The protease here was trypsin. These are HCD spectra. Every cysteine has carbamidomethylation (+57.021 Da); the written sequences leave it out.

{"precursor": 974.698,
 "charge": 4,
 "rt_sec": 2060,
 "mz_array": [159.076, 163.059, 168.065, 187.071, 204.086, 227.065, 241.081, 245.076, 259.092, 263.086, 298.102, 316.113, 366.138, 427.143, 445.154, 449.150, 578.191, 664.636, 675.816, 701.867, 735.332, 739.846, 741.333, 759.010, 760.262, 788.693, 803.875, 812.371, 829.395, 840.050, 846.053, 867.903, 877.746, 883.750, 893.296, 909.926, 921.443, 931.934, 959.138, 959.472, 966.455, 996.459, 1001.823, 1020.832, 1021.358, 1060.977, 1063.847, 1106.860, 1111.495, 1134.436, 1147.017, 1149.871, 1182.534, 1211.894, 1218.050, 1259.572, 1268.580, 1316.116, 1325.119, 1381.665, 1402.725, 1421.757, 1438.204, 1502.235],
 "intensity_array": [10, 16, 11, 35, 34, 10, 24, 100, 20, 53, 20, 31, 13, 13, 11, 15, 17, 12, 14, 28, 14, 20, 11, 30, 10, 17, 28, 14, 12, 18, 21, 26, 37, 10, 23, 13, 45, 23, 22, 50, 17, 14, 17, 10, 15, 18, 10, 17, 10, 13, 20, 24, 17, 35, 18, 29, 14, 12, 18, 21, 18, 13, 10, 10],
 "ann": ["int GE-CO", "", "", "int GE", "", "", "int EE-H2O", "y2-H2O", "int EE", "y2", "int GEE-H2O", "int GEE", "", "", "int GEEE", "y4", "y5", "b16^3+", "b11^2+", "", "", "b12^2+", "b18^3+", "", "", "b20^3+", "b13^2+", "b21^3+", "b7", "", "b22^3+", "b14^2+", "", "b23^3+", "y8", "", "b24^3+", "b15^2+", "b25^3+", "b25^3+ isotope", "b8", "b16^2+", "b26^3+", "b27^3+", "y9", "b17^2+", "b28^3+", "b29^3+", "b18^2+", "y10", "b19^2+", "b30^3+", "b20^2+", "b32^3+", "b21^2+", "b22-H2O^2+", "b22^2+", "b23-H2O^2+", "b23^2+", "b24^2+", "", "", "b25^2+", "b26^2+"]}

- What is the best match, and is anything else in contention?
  {"RAACEQLHQQQQQQQEETAAATLLLQGEEEGEED": "99%"}

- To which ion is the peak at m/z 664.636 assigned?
  That peak, m/z 664.636, is b16^3+: the first 16 residues (RAACEQLHQQQQQQQE), charge 3+.

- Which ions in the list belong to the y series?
  y2, y4, y5, y8, y9 and y10.

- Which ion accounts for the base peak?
  The signal at m/z 245.076 is annotated y2-H2O: the last 2 residues (ED), charge 1+ after loss of water.